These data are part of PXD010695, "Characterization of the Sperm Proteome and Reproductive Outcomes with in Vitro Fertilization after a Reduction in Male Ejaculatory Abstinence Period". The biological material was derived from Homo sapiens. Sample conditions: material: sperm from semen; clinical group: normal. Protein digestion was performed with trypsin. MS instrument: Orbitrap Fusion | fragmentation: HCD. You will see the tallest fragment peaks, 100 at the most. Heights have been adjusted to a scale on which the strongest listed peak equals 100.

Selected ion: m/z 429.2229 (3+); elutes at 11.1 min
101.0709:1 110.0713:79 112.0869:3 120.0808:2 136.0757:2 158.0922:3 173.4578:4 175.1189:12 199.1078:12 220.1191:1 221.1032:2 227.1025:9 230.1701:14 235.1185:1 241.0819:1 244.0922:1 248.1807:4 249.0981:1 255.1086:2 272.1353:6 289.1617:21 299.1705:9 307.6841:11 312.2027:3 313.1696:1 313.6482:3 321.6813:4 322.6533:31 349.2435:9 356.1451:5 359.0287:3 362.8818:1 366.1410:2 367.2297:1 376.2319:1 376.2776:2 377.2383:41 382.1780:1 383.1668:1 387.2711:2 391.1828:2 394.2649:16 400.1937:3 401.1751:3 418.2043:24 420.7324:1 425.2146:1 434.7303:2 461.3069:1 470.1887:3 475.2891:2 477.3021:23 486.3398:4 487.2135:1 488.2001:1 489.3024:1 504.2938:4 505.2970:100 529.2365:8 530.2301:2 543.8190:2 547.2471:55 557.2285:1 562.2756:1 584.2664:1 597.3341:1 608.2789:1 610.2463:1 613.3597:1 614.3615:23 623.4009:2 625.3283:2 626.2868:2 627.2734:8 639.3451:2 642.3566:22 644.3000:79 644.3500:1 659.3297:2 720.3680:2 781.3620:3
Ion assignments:
- imm. Q, 101.0709
- imm. H, 110.0713
- imm. R-NH3, 112.0869
- imm. F, 120.0808
- y1-NH3, 158.0922
- y1, 175.1189
- internal PE-CO, 199.1078
- internal PE, 227.1025
- whole tag, 230.1701
- internal HP, 235.1185
- internal EN, 244.0922
- y2-NH3, 272.1353
- y2, 289.1617
- b3-NH3++, 313.1696
- y5-H2O++, 313.6482
- b3++, 321.6813
- y5++, 322.6533
- a1, 349.2435
- internal PEE, 356.1451
- b1, 377.2383
- y6-H2O++, 382.1780
- y6++, 391.1828
- y3-H2O, 400.1937
- y3-NH3, 401.1751
- y3, 418.2043
- b5++, 434.7303
- internal PEEN, 470.1887
- a2, 477.3021
- b2, 505.2970
- y4-H2O, 529.2365
- y4, 547.2471
- a3, 614.3615
- b3-NH3, 625.3283
- y5-H2O, 626.2868
- y5-NH3, 627.2734
- b3, 642.3566
- y5, 644.3000
- y6, 781.3620
ID: (tmt)-FQHPEENR [secure, 99%]
Chemical formula: C53[13C]4H85N16[15N]O17; Calculated mass: 1284.6414 Da; Precursor error: +4.3 ppm; Matched intensity: 85%; From protein: IQ domain-containing protein N (IQCN, Q9H0B3); Position in protein: 173-180; Species: Homo sapiens; Precursor neutral mass: 1284.647 Da; Order not shown by the fragments: none